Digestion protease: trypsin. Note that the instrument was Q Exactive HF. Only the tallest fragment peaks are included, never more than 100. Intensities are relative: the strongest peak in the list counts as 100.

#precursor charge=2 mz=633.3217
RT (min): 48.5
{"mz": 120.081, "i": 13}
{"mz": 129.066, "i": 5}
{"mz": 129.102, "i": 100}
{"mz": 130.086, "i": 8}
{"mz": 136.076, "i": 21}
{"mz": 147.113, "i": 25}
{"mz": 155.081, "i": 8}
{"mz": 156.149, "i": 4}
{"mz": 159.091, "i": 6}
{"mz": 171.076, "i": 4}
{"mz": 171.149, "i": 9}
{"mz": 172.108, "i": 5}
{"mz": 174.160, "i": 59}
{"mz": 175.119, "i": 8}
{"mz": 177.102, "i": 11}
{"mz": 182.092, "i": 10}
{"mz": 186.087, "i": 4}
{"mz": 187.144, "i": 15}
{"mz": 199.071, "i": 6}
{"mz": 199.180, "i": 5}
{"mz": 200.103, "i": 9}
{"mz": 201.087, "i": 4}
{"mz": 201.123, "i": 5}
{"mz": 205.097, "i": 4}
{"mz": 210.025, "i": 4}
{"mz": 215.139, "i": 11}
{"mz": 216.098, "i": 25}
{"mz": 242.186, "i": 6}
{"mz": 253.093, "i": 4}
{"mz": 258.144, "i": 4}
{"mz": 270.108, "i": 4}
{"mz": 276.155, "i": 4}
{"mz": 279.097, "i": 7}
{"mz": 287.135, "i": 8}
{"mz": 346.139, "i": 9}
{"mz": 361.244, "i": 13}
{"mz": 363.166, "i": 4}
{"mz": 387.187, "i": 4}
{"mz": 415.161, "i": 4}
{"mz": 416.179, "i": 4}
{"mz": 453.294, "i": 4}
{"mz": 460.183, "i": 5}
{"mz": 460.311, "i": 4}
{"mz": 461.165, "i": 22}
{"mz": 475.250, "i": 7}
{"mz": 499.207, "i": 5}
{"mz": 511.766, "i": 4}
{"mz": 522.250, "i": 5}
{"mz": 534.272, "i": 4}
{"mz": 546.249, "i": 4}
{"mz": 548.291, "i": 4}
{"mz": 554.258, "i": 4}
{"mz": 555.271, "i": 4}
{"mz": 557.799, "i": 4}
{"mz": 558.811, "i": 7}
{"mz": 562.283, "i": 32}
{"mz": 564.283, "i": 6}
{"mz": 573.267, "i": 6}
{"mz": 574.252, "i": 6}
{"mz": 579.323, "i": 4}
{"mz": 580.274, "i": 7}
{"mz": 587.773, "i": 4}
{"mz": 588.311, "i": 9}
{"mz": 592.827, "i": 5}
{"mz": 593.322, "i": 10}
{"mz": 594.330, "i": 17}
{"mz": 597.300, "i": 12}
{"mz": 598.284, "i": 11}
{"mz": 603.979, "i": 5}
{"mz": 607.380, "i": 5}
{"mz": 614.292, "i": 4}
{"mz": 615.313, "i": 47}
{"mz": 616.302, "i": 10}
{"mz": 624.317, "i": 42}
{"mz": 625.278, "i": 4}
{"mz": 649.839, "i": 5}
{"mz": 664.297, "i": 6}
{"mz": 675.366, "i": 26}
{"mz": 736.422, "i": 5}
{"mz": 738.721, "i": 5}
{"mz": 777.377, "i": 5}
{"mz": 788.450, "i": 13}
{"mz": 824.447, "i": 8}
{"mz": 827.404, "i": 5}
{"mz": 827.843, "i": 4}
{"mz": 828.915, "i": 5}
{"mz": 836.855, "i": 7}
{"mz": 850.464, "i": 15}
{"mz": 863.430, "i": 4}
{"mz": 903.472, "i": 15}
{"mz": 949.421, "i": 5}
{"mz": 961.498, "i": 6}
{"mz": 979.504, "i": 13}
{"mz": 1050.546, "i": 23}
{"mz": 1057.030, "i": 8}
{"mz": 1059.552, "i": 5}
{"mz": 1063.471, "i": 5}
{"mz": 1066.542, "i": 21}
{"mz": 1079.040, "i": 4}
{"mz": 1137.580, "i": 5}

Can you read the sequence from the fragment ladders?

Charge 2+ and m/z 633.3217 put the neutral mass of the precursor at 1264.629 Da.

The y series goes from the C-terminus, and its starting value is water plus a proton (19.018):
y1 147.113: +128.095 = K
y2 276.155: +129.042 = E
y4 475.250: +199.095 = a gap that fits A + Q (order open)
y5 562.283: +87.033 = S
y6 675.366: +113.083 = L/I
y7 788.450: +113.084 = L/I
y8 903.472: +115.022 = D
y9 1066.542: +163.070 = Y
y10 1137.580: +71.038 = A
Final y -> MH+: 128.06 = Q

We read the b series from the N-terminus, starting from a proton (1.007):
b2 200.103: +199.096 = a gap that fits A + Q (order open)
b3 363.166: +163.063 = Y

The steps fix QAYDLLS[gap 199.095]EK, where a mass stands for residues that they leave open. L = Leu or Ile.

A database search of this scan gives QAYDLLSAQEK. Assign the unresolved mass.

- AQ: calculated 199.096, observed 199.095
Peptide mass: 1264.630 Da (calculated).

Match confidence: 99%
Assignments: 147.11 [y1]; 276.16 [y2]; 475.25 [y4]; 562.28 [y5]; 675.37 [y6]; 788.45 [y7]; 903.47 [y8]; 1066.54 [y9]; 1137.58 [y10]; 200.10 [b2]; 363.17 [b3]; 129.10 [y1-H2O]; 130.09 [y1-NH3]; 258.14 [y2-H2O]; 387.19 [y3-NH3]; 182.09 [b2-H2O]; 346.14 [b3-NH3]; 460.18 [b4-H2O]; 461.17 [b4-NH3]; 573.27 [b5-H2O]; 574.25 [b5-NH3]; 172.11 [a2]; 624.32 [prec-H2O++]; 287.14 [SAQ internal]; 416.18 [SAQE internal]; 136.08 [immonium Y]